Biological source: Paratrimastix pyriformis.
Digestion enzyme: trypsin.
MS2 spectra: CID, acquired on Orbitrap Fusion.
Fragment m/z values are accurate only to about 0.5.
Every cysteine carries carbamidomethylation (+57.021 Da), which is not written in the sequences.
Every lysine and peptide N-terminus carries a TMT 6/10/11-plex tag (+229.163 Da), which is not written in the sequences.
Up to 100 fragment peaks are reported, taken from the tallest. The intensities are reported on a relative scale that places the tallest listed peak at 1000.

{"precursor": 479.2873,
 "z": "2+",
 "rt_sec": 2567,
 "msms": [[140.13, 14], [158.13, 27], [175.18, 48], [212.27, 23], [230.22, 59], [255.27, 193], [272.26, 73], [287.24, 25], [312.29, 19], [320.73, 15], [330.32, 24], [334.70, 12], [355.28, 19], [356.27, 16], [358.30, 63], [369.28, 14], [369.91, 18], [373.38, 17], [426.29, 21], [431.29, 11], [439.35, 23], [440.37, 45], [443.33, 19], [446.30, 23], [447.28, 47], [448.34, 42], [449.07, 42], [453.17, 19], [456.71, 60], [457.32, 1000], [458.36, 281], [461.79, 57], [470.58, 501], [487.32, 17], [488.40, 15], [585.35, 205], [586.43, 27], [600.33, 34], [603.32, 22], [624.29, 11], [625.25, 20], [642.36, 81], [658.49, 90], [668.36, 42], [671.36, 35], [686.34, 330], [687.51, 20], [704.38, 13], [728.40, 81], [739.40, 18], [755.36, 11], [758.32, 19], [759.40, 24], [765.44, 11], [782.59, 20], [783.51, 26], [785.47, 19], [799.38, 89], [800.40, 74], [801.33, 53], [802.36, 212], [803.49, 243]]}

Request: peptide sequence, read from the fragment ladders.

The precursor at m/z 479.2873 with charge 2+ has a neutral mass of 956.560 Da.

y ladder from the C-terminus, baseline water + proton = 19.018:
y1 175.18: +156.16 = R
y2 272.26: +97.08 = P
y? 600.33: +328.07 = a gap of unknown composition
y? 671.36: +71.03 = A
Last y ion to whole peptide (MH+): 286.21 = G with the terminal +229.16

Beginning at a proton (1.007), read the b ions from the N-terminus:
b1 287.24: +286.23 = G with the terminal +229.16
b2 358.30: +71.06 = A
b4 585.35: +227.05 = a gap, perhaps A + R, or L/I + N, or Q + V
b5 686.34: +100.99 = T
b6 783.51: +97.17 = P
How far from the last b ion to MH+ minus water? 156.05 = R

Combined: GA(227.05 Da)TPR. These steps give only the mass of each gap.

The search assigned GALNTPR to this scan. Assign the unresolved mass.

- LN: calculated 227.127, observed 227.05
Peptide mass: 956.561 Da (calculated).

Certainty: 99%
What each peak is: 158.13 = y1-NH3 | 175.18 = y1 | 255.27 = y2-NH3 | 272.26 = y2 | 287.24 = b1 | 330.32 = a2 | 358.30 = b2 | 470.58 = precursor-H2O 2+ | 585.35 = b4 | 586.43 = b4 isotope | 600.33 = y5 | 658.49 = a5 | 668.36 = b5-H2O | 671.36 = y6 | 686.34 = b5 | 687.51 = b5 isotope | 783.51 = b6